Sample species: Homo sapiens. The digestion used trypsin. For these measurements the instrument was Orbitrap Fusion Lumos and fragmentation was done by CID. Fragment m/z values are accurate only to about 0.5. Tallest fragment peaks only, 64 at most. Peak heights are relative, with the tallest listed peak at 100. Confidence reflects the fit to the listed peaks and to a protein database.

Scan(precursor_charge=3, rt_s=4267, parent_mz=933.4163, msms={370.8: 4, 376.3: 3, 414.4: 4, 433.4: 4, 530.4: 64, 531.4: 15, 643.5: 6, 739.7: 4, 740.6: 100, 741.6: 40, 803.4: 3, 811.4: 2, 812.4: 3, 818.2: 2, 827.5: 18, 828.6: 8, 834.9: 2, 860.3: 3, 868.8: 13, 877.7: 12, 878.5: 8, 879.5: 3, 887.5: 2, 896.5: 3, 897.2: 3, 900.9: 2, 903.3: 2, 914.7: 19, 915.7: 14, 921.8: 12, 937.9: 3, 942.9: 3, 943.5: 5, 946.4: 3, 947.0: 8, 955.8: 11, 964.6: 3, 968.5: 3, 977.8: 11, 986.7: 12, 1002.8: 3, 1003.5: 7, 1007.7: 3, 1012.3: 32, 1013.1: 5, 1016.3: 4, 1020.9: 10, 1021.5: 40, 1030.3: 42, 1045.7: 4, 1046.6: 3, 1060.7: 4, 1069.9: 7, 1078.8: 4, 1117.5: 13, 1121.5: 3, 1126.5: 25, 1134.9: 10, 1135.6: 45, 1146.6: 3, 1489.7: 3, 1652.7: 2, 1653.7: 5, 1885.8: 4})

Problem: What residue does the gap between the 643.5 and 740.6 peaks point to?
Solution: gap=97.1; residue=proline (P); residue mass=97.1

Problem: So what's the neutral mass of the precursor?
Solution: From (m/z − 1.00728) × 3 we get 2797.227 Da.

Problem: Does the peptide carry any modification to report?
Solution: Yes, specifically a TMT 6/10/11-plex tag on K23.

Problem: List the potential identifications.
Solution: LDSSEMDHSENEDYTMSSPLPGK[TMT6plex], probability 99%

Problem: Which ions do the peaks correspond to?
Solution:
740.6: y5
530.4: y3
1030.3: b18++
741.6: y5 isotope
914.7: y7
531.4: y3 isotope
915.7: y7 isotope
868.8: b15-H2O++ or b15-NH3++
986.7: b17++
877.7: b15++
977.8: b17-H2O++ or b17-NH3++
1134.9: b20++
1020.9: b18-H2O++
643.5: y4
370.8: y5++
1045.7: y8
433.4: y2
1078.8: b19++
414.4: y6++
1489.7: b13
1146.6: y9
1046.6: y8 isotope
376.3: y1
1652.7: b14
887.5: a8

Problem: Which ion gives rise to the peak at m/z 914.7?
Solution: m/z 914.7 is y7: the last 7 residues (SSPLPGK), charge 1+.

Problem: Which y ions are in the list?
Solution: y1, y2, y3, y4, y5, y6, y7, y8 and y9.